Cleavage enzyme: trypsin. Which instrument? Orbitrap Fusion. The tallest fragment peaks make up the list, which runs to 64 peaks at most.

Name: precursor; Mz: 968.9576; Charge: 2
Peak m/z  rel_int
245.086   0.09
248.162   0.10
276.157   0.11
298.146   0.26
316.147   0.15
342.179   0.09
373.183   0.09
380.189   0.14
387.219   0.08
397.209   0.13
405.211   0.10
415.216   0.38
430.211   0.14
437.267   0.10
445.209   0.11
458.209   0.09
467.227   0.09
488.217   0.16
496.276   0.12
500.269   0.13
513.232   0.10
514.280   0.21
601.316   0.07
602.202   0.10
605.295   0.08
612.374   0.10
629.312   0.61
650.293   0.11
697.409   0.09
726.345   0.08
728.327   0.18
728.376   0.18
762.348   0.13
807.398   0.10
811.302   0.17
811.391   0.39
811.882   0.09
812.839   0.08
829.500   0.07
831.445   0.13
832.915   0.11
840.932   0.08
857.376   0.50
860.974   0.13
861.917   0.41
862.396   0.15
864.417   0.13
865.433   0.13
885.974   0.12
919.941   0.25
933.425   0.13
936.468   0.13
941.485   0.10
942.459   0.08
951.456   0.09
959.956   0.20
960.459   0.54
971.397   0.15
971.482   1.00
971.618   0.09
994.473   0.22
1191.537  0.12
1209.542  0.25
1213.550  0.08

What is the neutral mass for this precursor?
Result 1935.901 Da; calc: (m/z − 1.00728) × 2.

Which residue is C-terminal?
Lysine, i.e. K.

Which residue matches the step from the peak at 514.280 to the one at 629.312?
The residue mass of aspartate (D) is 115.027, which matches the gap of 115.032.

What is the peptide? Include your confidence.
VDTVVDVSEEEAREMTK
Conf.: 99%
Not ruled out: none in contention

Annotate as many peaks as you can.
mz,ion
248.162,y2+
864.417,y7+
1209.542,y10+
811.391,y14++
861.917,y15++
316.147,b3+
415.216,b4+
514.280,b5+
629.312,b6+
728.376,b7+
1191.537,y10-H2O+
298.146,b3-H2O+
397.209,b4-H2O+
496.276,b5-H2O+
387.219,a4+
601.316,a6+
959.956,parent-H2O++
960.459,parent-NH3++

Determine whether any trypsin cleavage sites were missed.
The enzyme failed to cut after R13, giving a count of 1.

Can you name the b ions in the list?
b3, b4, b5, b6 and b7.